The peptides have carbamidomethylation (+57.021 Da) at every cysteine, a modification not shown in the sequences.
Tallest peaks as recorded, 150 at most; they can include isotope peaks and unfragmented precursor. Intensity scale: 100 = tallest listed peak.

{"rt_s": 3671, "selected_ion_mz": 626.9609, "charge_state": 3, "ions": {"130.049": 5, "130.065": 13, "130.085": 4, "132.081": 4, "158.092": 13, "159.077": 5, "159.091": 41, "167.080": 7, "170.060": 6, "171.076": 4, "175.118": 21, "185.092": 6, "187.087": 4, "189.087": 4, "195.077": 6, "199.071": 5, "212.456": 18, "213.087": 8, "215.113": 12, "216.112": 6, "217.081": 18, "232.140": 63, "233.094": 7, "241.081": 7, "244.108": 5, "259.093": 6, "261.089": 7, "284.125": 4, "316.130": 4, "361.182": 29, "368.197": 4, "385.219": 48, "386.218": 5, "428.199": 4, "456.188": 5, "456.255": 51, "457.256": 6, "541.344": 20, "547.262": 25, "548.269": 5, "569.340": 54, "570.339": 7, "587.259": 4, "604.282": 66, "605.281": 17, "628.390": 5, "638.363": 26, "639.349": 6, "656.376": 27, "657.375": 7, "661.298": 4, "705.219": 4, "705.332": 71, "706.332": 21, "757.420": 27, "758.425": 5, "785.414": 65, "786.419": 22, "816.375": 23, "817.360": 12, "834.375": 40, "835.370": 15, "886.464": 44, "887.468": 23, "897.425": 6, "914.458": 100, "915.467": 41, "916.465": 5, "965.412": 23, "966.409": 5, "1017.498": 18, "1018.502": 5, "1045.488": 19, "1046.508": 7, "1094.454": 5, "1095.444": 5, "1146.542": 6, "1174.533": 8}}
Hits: {"RLDSIAEEMETGWEGR": 0.99}
Modified residues: none; Molecular formula: C78H123N23O29S; Calculated mass: 1877.8578 Da; Intensity explained: 75%; Precursor neutral mass: 1877.861 Da
Labelled peaks:
y1 175.12
y2 232.14
y3 361.18
y4 547.26
y5 604.28
y6 705.33
y7 834.38
y8 965.41
y9 1094.45
b3 385.22
b6 656.38
b7 785.41
b8 914.46
b9 1045.49
b10 1174.53
y1-NH3 158.09
y2-NH3 215.11
y5-NH3 587.26
b3-NH3 368.20
b6-H2O 638.36
b6-NH3 639.35
b8-NH3 897.43
a7 757.42
a8 886.46
a9 1017.50
a10 1146.54
int TG 159.08
int GW-CO 216.11
int EM-CO 233.09
int EE-H2O 241.08
int GW 244.11
int EE 259.09
int EM 261.09
int WE 316.13
Imm-W 159.09
y4 13C 548.27
y5 13C 605.28
b6 13C 657.38
y6 13C 706.33
a7 13C 758.43
b7 13C 786.42
a8 13C 887.47
b8 13C 915.47
b8 13C2 916.47
y8 13C 966.41
a9 13C 1018.50

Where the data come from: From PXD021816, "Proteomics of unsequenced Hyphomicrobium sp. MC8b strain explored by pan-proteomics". The sample was taken from Hyphomicrobium sp. MC8b. Recorded for this sample: strain: MC8b; material: cells; medium: mineral minimal medium; time: exponential phase; genome: PRJEB40967. Proteolytic enzyme: trypsin. MS instrument: Q Exactive HF.